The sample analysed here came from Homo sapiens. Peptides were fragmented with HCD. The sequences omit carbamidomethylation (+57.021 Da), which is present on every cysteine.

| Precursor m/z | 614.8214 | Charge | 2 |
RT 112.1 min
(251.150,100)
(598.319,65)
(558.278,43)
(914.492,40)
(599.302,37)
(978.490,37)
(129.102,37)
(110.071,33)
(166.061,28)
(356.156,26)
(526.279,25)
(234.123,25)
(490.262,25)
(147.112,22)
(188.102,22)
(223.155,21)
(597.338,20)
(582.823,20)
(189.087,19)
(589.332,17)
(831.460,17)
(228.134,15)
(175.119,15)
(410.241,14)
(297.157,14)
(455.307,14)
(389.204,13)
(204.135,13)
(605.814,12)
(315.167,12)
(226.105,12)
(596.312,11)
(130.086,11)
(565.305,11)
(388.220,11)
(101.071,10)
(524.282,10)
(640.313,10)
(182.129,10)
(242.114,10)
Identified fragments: 251.150 b2, 558.278 y10++, 914.492 y9-CH4SO, 978.490 y9, 129.102 y1-H2O, 110.071 immonium H, 526.279 y10-CH4SO++, 490.262 y5, 147.112 y1, 223.155 a2, 582.823 precursor-CH4SO++, 589.332 y6, 831.460 y8, 204.135 y2, 605.814 precursor-H2O++, 315.167 y3-NH3, 130.086 y1-NH3, 101.071 immonium Q, 640.313 b5
Call: LHM[+15.9949]EIVGTQGK, secure, 99%
Modifications: oxidation on M3 | Elemental formula: C52H89N15O17S | Bonds covered: 7 of 10 | Precursor neutral mass: 1227.628 Da | Stretches of unproven order: E4-I5, G7-Q9